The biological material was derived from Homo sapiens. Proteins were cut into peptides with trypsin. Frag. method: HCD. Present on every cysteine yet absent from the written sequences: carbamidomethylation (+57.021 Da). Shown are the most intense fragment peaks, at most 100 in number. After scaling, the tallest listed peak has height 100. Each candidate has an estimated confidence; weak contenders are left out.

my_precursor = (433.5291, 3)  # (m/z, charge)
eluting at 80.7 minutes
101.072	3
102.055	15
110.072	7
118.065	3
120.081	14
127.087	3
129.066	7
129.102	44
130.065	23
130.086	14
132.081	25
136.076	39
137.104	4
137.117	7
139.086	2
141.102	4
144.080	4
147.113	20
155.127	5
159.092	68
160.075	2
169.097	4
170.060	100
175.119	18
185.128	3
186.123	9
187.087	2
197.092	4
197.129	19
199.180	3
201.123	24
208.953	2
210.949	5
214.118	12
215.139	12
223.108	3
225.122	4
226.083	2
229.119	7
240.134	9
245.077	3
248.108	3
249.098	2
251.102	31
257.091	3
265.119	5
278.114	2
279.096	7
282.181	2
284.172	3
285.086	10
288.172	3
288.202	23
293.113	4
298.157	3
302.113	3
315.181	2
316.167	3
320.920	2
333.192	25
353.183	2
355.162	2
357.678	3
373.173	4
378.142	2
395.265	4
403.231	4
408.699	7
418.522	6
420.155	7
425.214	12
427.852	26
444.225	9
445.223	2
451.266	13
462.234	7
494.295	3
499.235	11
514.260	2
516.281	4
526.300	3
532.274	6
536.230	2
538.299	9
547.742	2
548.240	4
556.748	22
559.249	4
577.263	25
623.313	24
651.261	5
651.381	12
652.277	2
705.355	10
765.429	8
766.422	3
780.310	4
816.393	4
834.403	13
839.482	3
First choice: WDYEKN[+0.9840]EWK
Assignment confidence: firm, 99%
Lower-ranked matches: none
Modifications: deamidation on N6
Molecular formula: C61H79N13O19
Calculated mass: 1297.5615 Da
Precursor error: +3.0 ppm
Share of listed intensity explained: 39%
Protein match: Cytochrome c oxidase subunit 4 isoform 1, mitochondrial (COX4I1, P13073)
Location: 160-168
Taxon: Homo sapiens
Ions assigned: Imm-E at 102.055, y1-H2O at 129.102, y1-NH3 at 130.086, Imm-Y at 136.076, y1 at 147.113, Imm-W at 159.092, y3-NH3^2 at 223.108, b2 at 302.113, y2-H2O at 315.181, y2-NH3 at 316.167, y2 at 333.192, y5^2 at 353.183, internal EKN[+0.9840]-H2O at 355.162, internal EKN[+0.9840] at 373.173, y6-H2O^2 at 408.699, p-NH3^3 at 427.852, y3-H2O at 444.225, y3 at 462.234, y7^2 at 499.235, y8-H2O^2 at 547.742, y8-NH3^2 at 548.240, y8^2 at 556.748, y4-H2O at 559.249, y4 at 577.263, y5 at 705.355, y6-H2O at 816.393, y6 at 834.403